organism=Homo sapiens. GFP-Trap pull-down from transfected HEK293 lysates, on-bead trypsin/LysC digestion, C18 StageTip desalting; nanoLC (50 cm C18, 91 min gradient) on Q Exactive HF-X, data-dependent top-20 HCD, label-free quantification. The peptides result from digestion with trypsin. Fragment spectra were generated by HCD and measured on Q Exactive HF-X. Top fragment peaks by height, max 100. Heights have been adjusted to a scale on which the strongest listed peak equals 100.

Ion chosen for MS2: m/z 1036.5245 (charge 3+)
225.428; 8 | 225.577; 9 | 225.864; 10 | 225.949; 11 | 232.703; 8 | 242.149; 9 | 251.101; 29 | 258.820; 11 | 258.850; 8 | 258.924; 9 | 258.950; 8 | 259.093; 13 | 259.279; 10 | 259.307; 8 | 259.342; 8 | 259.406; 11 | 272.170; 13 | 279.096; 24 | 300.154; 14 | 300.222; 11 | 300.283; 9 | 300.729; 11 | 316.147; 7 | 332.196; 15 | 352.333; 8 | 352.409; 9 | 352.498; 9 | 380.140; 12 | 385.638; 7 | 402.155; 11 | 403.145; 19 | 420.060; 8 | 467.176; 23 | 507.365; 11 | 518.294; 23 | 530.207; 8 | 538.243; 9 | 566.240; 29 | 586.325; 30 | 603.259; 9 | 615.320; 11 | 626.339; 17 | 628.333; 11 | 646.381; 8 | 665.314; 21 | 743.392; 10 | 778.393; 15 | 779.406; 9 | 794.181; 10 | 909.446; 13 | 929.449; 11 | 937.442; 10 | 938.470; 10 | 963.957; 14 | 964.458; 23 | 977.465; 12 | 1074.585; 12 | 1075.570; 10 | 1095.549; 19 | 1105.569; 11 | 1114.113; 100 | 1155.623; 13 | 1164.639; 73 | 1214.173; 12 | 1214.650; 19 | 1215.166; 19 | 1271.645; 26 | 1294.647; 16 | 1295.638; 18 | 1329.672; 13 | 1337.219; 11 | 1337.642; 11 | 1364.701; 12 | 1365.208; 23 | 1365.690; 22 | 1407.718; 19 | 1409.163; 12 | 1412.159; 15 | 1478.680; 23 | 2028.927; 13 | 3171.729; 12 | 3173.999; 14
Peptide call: DYTGEDVTPQNFLAVLRGDAEAVKGIGSGK [60%]
Interpreted peaks:
  251.101 a2
  279.096 b2
  300.154 EAV internal
  316.147 DVT internal
  332.196 FLA internal
  380.140 b3
  403.145 TGED internal
  518.294 y6
  646.381 y7
  1114.113 y22^2
  1155.623 y23-H2O^2
  1164.639 y23^2
  1214.173 y24^2
  1295.638 b24^2
  1364.701 y27^2
  1365.208 y27^2 iso1